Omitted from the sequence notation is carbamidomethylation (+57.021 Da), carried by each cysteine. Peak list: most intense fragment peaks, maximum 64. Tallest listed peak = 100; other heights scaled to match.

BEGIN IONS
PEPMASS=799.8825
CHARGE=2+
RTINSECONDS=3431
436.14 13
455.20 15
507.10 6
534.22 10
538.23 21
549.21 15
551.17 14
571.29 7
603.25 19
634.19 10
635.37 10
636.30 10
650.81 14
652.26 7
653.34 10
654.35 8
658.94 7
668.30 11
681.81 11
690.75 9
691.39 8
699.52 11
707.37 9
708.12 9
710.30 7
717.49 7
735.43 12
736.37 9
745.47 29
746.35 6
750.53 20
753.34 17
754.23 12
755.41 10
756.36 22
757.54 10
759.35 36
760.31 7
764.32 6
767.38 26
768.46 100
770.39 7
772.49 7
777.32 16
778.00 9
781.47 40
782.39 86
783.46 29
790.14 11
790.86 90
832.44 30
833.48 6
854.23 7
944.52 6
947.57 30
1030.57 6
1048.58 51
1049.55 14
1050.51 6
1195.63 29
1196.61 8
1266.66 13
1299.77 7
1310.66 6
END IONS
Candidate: FANAM(+15.99)TDSPVLM(+15.99)AAK
Confidence: very strong, 99%
Close rivals: none in contention
Modifications: oxidation on M5 and oxidation on M12; Chemical formula: C68H111N17O23S2; Error: +1.5 ppm; Explained intensity: 39%; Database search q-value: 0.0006; Source protein: Dipicolinate synthase subunit B (HNR31_000709, A0A7W0BZB1); Residues: 101-115; Taxon: Thermaerobacillus caldiproteolyticus; Precursor neutral mass: 1597.750 Da; Stretches of unproven order: F1-N3, P9-V10, A13-K15
Labelled peaks:
- 436.14: y(4)
- 549.21: y(5)
- 745.47: y(7)
- 832.44: y(8)
- 947.57: y(9)
- 1048.58: y(10)
- 1195.63: y(11)
- 1266.66: y(12)
- 551.17: b(5)
- 652.26: b(6)
- 767.38: b(7)
- 854.23: b(8)
- 1050.51: b(10)
- 1310.66: b(12)
- 1030.57: y(10)-18
- 717.49: y(14)-18^2
- 534.22: b(5)-17
- 635.37: b(6)-17
- 790.86: precursor-18^2
- 746.35: y(7) 13C
- 833.48: y(8) 13C
- 1049.55: y(10) 13C
- 1196.61: y(11) 13C

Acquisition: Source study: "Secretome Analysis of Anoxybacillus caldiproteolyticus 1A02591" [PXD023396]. Source species: Thermaerobacillus caldiproteolyticus. Sample details: strain: 1A02591; material: culture supernatant (secretome); medium: casein medium (0.3% casein, 0.2% yeast extract, artificial seawater, pH 7.5); time: 12 h growth at 55°C; extract: TCA/acetone precipitated proteins, trypsin digest; genome: JAEILW000000000. Proteolysis was carried out with trypsin. Instrument and fragmentation method: LTQ Orbitrap Elite, CID. MS2 resolution: low (0.5 m/z tolerance).